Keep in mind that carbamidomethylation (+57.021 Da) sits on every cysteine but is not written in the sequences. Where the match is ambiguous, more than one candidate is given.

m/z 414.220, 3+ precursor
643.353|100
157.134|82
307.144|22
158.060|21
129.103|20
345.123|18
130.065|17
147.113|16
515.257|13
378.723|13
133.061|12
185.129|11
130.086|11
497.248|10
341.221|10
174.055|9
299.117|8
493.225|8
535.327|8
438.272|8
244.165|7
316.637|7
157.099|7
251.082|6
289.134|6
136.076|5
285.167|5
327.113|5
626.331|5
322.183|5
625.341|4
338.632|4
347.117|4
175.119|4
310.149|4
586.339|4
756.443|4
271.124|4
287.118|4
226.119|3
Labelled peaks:
m/z 147.113: y1+ +K
m/z 244.165: y2+ +P
m/z 341.221: y3+ +P
m/z 438.272: y4+ +P
m/z 535.327: y5+ +P
m/z 129.103: y1-H2O+
m/z 130.086: y1-NH3+
m/z 157.099: a2+
Rank 1: SPQQHQPPPPK (0.90)
Chemical formula: C55H85N17O16
Monoisotopic mass: 1239.6360 Da
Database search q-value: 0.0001

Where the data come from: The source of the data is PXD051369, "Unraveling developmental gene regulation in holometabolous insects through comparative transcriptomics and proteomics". Sample species: Bombyx mori. The sample: material: whole animal; time: pupa, day 3 post-pupation; stage: pupa. Digestion enzyme: trypsin. The instrument was Orbitrap Exploris 480, and the fragmentation method was HCD.